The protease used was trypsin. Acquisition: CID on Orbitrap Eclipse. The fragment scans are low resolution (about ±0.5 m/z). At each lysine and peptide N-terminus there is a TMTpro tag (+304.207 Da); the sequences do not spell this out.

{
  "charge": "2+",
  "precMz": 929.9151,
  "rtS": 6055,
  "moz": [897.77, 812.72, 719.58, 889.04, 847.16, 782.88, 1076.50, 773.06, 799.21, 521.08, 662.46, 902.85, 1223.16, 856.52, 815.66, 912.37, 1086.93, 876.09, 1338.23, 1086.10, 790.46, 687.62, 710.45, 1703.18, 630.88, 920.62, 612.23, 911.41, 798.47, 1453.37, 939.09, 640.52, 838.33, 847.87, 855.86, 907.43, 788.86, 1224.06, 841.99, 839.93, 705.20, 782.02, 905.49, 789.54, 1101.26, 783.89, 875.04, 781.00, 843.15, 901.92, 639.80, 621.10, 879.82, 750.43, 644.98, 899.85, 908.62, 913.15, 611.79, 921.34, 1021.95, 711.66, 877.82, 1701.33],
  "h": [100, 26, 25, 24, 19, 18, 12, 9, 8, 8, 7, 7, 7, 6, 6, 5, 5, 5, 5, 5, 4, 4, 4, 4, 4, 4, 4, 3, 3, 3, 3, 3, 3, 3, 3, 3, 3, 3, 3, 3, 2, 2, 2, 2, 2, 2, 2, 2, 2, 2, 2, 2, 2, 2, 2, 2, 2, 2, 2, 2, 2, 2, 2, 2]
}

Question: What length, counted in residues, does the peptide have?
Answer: The peptide has 13 residues.

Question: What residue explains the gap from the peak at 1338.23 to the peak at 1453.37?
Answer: A difference of 115.14 is observed; it matches aspartate (D), residue mass 115.03.

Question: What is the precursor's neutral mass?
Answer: Applying (m/z − 1.00728) × 2 yields 1857.816 Da.

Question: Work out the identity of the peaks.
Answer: 521.08 is b2, 719.58 is b10 2+, 773.06 is y6, 782.88 is b4, 783.89 is b4 iso1, 812.72 is b11 2+, 839.93 is b5, 847.16 is b12-H2O 2+, 920.62 is precursor-H2O 2+, 939.09 is b6, 1076.50 is y9, 1086.10 is b7, 1223.16 is b8, 1224.06 is b8 iso1, 1338.23 is y11, 1453.37 is y12

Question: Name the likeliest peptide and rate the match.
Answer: TDM(ox)DGVFHTNWSE
How sure: 0.99
Alternative assignments: none

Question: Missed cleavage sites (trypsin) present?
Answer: It has none.